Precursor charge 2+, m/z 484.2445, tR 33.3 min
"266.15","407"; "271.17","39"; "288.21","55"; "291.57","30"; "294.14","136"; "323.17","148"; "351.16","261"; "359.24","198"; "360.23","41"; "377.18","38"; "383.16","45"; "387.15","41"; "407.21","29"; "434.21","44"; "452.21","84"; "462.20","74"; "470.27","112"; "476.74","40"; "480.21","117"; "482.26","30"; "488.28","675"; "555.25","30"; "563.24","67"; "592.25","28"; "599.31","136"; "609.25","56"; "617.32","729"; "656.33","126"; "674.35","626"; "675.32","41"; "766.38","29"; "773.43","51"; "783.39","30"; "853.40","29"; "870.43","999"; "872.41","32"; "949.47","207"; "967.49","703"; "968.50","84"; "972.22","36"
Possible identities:
1. TSYDAAAIR: probable, 85%
Modifications: none
Theoretical neutral mass: 966.4771 Da
Precursor error: -2.7 ppm
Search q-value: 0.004
Protein: Competence protein CoiA-like family protein (B7Z12_09395, A0A258D798)
Protein positions: 205-213
Organism: Caulobacter vibrioides
Precursor neutral mass: 966.474 Da
Order not fixed by the main ion series: T1-A6, I8-R9
Fragment annotation:
  967.49 prec
  359.24 y3
  599.31 y6-NH3
  609.25 b6
  288.21 y2
  271.17 y2-NH3

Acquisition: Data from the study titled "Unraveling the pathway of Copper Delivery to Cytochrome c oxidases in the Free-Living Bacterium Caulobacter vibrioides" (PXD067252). Source organism: Caulobacter vibrioides NA1000. The sample: strain: NA1000; material: whole cells. The digesting enzyme was trypsin. Measured on timsTOF Pro.